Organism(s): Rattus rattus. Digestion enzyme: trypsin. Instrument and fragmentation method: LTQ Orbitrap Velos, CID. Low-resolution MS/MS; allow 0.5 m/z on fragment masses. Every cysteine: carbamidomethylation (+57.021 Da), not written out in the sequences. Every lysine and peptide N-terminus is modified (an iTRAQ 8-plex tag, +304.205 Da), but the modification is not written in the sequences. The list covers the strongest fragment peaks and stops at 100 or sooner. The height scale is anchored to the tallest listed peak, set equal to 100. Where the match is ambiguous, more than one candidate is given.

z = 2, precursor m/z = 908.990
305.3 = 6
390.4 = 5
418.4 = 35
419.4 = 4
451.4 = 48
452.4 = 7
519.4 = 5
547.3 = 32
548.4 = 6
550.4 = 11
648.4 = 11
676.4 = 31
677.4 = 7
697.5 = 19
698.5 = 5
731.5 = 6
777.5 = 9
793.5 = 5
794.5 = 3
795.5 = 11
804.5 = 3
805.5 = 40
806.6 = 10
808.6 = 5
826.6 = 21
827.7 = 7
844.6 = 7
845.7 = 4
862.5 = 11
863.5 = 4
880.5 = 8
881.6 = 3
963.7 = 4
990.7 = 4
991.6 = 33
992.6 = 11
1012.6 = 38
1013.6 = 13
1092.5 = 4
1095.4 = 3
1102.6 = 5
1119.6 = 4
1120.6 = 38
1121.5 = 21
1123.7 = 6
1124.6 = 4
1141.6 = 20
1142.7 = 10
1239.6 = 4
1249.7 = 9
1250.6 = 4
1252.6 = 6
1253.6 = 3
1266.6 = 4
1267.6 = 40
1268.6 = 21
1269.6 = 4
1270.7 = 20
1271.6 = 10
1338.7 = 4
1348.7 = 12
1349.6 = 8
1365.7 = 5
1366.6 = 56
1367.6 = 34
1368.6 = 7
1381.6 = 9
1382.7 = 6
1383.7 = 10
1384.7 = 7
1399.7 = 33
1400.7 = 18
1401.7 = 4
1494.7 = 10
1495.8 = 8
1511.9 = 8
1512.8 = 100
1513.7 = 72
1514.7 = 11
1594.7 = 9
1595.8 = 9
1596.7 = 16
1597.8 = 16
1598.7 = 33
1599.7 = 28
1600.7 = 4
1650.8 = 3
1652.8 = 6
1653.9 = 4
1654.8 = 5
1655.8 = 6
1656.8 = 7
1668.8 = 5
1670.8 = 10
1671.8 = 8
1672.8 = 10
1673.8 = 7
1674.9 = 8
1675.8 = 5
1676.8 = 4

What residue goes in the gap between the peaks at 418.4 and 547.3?
Observed 128.9, residue mass 129.0, matched to glutamate (E).

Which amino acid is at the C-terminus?
Residue: lysine (K).

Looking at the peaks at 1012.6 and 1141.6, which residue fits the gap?
Observed 129.0, residue mass 129.0, matched to glutamate (E).

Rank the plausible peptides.
LEEEGEEFVK, probability 99%

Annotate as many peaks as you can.
451.4 → y1
550.4 → y2
697.5 → y3
826.6 → y4
1012.6 → y6
1141.6 → y7
1270.7 → y8
1399.7 → y9
418.4 → b1
547.3 → b2
676.4 → b3
805.5 → b4
862.5 → b5
991.6 → b6
1120.6 → b7
1267.6 → b8
1366.6 → b9
808.6 → y4-18
1123.7 → y7-18
1252.6 → y8-18
844.6 → b5-18
1102.6 → b7-18
1249.7 → b8-18
1348.7 → b9-18
390.4 → a1
519.4 → a2
648.4 → a3
777.5 → a4
1239.6 → a8
1338.7 → a9
419.4 → b1 M+1
452.4 → y1 M+1
548.4 → b2 M+1
677.4 → b3 M+1
698.5 → y3 M+1
806.6 → b4 M+1
827.7 → y4 M+1
845.7 → b5-18 M+1
863.5 → b5 M+1
992.6 → b6 M+1
1013.6 → y6 M+1
1121.5 → b7 M+1
1142.7 → y7 M+1
1250.6 → b8-18 M+1
1268.6 → b8 M+1
1271.6 → y8 M+1
1349.6 → b9-18 M+1
1367.6 → b9 M+1
1400.7 → y9 M+1

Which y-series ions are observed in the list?
y1, y2, y3, y4, y6, y7, y8 and y9.